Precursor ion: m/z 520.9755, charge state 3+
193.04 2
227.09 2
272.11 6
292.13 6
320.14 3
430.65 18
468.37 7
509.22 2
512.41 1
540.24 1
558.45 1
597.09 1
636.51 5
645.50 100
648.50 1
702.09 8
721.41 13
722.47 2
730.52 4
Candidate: TGLPLVLHGGTGIPTK - 90%
Modified residues: none; Precursor error: +0.7 ppm; Source protein: Fructose-bisphosphate aldolase (fba, P67477); Protein positions: 202-217; Protein's organism: Staphylococcus aureus; Precursor neutral mass: 1559.905 Da
Matched peaks: 272.11 = b3, 430.65 = y13 3+, 468.37 = y14 3+, 636.51 = y13-H2O 2+, 645.50 = y13 2+, 702.09 = y14 2+, 721.41 = y15-H2O 2+

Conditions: Organism(s): Staphylococcus aureus subsp. aureus str. Newman. Sample conditions: strain: Newman; material: cells; medium: chemically defined medium without methionine; treatment: methionine addition after methionine deprivation; dose: 10 mM methionine; time: 240 min after methionine addition; method: Orbitrap Elite, label-free. Enzyme: trypsin. Note that fragmentation was by CID. Expect fragment mass errors of up to 0.5 m/z.